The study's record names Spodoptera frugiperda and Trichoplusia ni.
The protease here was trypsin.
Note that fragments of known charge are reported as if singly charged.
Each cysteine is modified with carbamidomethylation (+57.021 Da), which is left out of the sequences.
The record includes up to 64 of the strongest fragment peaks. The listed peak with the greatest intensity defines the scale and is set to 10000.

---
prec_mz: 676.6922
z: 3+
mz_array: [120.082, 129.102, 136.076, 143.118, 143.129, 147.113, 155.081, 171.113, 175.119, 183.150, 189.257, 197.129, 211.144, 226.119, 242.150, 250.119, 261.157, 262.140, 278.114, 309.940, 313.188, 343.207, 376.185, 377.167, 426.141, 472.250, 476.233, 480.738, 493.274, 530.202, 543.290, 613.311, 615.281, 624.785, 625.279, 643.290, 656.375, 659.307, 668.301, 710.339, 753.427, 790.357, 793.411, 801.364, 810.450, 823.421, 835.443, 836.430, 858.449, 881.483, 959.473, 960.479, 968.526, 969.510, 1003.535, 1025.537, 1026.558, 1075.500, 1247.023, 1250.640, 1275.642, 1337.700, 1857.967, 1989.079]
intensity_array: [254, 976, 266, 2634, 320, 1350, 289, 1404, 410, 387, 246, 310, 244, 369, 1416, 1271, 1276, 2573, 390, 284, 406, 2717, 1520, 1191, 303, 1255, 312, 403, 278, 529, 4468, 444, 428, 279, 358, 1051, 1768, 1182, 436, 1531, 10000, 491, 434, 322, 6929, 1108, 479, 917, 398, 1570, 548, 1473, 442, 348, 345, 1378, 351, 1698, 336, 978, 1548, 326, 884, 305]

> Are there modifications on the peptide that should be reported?
Modifications to report: none.

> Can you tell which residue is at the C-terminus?
It is arginine (R).

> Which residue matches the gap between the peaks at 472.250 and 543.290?
The difference is 71.040, which corresponds to alanine (A), residue mass 71.037.

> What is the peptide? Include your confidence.
#1 GLAALQHSGPAGSAGPLAEPAR, probability 0.99

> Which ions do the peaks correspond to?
[(175.119, "y1"), (343.207, "y3"), (472.250, "y4"), (543.290, "y5"), (656.375, "y6"), (753.427, "y7"), (810.450, "y8"), (881.483, "y9"), (968.526, "y10"), (1025.537, "y11"), (1250.640, "y14"), (1337.700, "y15"), (858.449, "y18^2"), (1857.967, "y20"), (171.113, "b2"), (242.150, "b3"), (313.188, "b4"), (835.443, "b9"), (1003.535, "b11"), (1275.642, "b15"), (793.411, "y8-17"), (143.118, "a2"), (155.081, "internal GP"), (183.150, "internal PL-28"), (211.144, "internal PL"), (226.119, "internal GPA")]

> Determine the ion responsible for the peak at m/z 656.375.
m/z 656.375 corresponds to y6, i.e. the last 6 residues (LAEPAR), charge 1+.

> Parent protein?
WD repeat-containing protein 7 isoform X1 (LOC113504196, A0A7E5WN36, Trichoplusia ni), residues 658 to 679.

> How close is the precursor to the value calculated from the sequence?
Theoretical m/z = 676.6922, thus error = 0.0 ppm.

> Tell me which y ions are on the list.
y1, y3, y4, y5, y6, y7, y8, y9, y10, y11, y14, y15, y18 and y20.